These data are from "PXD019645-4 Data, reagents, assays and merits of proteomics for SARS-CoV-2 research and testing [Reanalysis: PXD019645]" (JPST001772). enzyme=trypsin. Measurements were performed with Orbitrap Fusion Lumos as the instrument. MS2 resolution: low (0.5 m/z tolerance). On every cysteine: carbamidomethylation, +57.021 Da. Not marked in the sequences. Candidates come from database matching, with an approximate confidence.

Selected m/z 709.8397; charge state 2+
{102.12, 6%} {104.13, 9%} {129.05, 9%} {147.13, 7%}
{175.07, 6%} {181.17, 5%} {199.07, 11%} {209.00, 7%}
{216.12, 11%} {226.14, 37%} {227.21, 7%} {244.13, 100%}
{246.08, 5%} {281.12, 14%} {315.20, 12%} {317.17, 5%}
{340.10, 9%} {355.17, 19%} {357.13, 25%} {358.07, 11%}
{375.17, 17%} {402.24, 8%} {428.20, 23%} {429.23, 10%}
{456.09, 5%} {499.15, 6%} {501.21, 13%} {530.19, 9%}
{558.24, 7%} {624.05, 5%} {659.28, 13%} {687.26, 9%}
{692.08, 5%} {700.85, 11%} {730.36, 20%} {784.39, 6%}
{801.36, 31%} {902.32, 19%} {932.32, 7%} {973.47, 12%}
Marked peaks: y1 147.13, y4 501.21, y5 687.26, y6 801.36, y7 902.32, y8 973.47, b3 375.17, y1-H2O 129.05, y3-H2O 355.17, y6-NH3 784.39, b3-H2O 357.13, b4-H2O 428.20, b5-H2O 499.15, a1 102.12, a2 216.12, y2-H2O or b2-H2O 226.14, y2 or b2 244.13, precursor-H2O++ 700.85, M immonium 104.13
Best candidate: ENMAATNWKEPK
Conf.: 99%
Calculated monoisotopic mass: 1417.6660 Da
Mass error: -0.8 ppm
Matched intensity: 67%
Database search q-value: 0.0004
Observed mass: 1417.665 Da
Residues the ladder does not order: E1-M3, K9-P11